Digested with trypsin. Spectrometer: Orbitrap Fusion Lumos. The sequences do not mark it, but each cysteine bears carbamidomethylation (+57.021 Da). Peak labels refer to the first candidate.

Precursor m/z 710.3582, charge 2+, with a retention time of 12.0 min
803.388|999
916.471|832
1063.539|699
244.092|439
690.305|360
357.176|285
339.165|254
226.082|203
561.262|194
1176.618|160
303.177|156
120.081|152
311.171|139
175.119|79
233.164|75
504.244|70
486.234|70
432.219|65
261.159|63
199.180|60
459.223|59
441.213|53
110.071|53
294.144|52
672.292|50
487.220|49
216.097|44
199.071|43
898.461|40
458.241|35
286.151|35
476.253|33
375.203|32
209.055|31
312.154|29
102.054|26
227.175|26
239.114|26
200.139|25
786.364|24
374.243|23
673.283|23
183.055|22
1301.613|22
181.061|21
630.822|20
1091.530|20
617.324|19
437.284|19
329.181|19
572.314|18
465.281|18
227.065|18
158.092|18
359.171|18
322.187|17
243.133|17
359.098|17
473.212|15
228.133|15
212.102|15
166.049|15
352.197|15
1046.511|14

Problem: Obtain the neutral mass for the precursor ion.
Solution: Subtract 1.00728 from the m/z and multiply the result by 2: 1418.702 Da.

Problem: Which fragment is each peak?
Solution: 102.054 -> a1 | 120.081 -> immonium F | 158.092 -> y1-NH3 | 175.119 -> y1 | 199.180 -> int. IL-CO | 200.139 -> int. NL-CO | 216.097 -> a2 | 226.082 -> b2-H2O | 227.065 -> b2-NH3 | 227.175 -> int. IL | 228.133 -> int. NL | 233.164 -> int. LF-CO | 243.133 -> int. LE | 244.092 -> b2 | 261.159 -> int. LF | 286.151 -> y2-NH3 | 303.177 -> y2 | 329.181 -> a3 | 339.165 -> b3-H2O | 357.176 -> b3 | 374.243 -> int. LFI | 375.203 -> int. NLF | 432.219 -> y3 | 476.253 -> a4 | 486.234 -> b4-H2O | 487.220 -> b4-NH3 | 504.244 -> b4 | 561.262 -> y4 | 617.324 -> b5 | 672.292 -> y5-H2O | 673.283 -> y5-NH3 | 690.305 -> y5 | 786.364 -> y6-NH3 | 803.388 -> y6 | 898.461 -> y7-H2O | 916.471 -> y7 | 1046.511 -> y8-NH3 | 1063.539 -> y8 | 1176.618 -> y9

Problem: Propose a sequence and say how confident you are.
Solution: ENLFILEEEQR, 90%; ENLFLLEEEQR, 10%